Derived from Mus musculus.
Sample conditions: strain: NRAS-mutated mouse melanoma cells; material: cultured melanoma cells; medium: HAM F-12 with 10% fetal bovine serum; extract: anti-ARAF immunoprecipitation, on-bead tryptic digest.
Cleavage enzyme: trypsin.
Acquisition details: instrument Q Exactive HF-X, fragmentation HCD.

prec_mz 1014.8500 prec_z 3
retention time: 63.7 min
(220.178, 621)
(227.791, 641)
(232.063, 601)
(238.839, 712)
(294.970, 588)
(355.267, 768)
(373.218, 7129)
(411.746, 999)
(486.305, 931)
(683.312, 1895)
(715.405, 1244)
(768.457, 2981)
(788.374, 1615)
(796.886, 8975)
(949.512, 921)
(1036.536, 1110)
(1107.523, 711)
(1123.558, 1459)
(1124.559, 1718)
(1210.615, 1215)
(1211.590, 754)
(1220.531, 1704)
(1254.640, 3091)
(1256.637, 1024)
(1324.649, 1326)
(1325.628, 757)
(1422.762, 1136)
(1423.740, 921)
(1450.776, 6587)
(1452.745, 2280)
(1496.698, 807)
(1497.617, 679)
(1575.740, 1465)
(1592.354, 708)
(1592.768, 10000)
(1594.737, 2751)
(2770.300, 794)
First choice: KLISPASAPGSMGGPVPGNNSSSSFSAAIPTR, probability 0.90
Calculated monoisotopic mass: 3041.5240 Da | Explained intensity: 71% | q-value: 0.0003 | From protein: TBC1 domain family member 5 (Tbc1d5, Q80XQ2) | Residues: 467-498 | Observed mass: 3041.528 Da | Residues whose order the peaks leave open: K1-I3, S4-A8, P9-G14, P15-V16, P17-N19, S24-F25, S26-A28, P30-R32
Ions assigned: [(355.267, "b(3)"), (373.218, "y(3)"), (486.305, "y(4)"), (715.405, "y(7)"), (768.457, "b(8)"), (788.374, "y(16)-NH3(2+)"), (796.886, "y(16)(2+)"), (949.512, "y(9)"), (1036.536, "y(10)"), (1123.558, "y(11)"), (1124.559, "y(11) 13C"), (1210.615, "y(12)"), (1254.640, "b(14)"), (1324.649, "y(13)"), (1450.776, "b(16)"), (1575.740, "y(16)-NH3"), (1592.768, "y(16)")]